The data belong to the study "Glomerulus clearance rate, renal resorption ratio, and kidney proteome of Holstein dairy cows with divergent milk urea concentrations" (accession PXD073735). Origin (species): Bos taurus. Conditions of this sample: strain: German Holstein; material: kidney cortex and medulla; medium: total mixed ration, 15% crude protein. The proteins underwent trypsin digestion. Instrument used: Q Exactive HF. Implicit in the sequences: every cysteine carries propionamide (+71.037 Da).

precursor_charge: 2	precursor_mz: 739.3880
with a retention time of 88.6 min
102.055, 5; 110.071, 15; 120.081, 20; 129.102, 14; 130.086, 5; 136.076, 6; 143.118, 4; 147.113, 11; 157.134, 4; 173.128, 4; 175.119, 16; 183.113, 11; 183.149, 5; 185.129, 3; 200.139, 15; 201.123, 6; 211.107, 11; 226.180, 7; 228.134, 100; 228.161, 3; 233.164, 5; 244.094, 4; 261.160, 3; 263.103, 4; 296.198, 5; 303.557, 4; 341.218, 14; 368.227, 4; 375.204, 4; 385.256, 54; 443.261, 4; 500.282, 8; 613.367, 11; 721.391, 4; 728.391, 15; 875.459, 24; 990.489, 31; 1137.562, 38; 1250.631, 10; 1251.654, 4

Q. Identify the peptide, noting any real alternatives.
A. LNIFDFDIDPLR
Est. probability: 99%

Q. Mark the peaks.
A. 120.081 is immonium F; 175.119 is y1; 200.139 is a2; 211.107 is b2-NH3; 228.134 is b2; 233.164 is int(IF-CO); 261.160 is int(IF); 263.103 is int(FD); 341.218 is b3; 368.227 is y3-NH3; 375.204 is int(NIF); 385.256 is y3; 500.282 is y4; 613.367 is y5; 728.391 is y6; 875.459 is y7; 990.489 is y8; 1137.562 is y9; 1250.631 is y10

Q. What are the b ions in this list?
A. b2 and b3.

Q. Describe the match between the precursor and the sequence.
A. Theoretical m/z 739.3879; mass error +0.1 ppm.